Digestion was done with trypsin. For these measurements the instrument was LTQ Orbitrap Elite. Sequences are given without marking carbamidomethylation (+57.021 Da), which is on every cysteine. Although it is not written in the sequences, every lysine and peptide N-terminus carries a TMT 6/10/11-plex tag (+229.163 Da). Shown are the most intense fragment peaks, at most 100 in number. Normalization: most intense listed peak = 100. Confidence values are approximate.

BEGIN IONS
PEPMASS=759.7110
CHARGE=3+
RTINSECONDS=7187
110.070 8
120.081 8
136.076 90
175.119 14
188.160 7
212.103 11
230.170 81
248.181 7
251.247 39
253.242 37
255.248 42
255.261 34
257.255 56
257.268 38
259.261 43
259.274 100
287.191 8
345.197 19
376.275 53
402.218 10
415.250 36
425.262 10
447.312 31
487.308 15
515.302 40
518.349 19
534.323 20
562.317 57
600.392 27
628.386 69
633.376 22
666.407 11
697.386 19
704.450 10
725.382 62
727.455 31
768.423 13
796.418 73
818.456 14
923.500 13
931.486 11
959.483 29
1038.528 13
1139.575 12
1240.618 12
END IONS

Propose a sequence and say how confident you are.
GQFYAYVDGNNGEDAAK
Reliability: near certain, 99%

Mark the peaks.
Imm-Y	136.076
tag ion	230.170
b5+	796.418
b4+	725.382
b3+	562.317
y1+	376.275
b2+	415.250
y2+	447.312
b6+	959.483
y4+	633.376
a3+	534.323
a4+	697.386
y3+	518.349
a5+	768.423
a6+	931.486
Imm-F	120.081
b1+	287.191

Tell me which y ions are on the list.
y1, y2, y3 and y4.

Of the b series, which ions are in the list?
b1, b2, b3, b4, b5 and b6.

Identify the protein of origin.
Uncharacterized protein (MGAL_10B050746, A0A8B6G4M7), residues 246 to 262.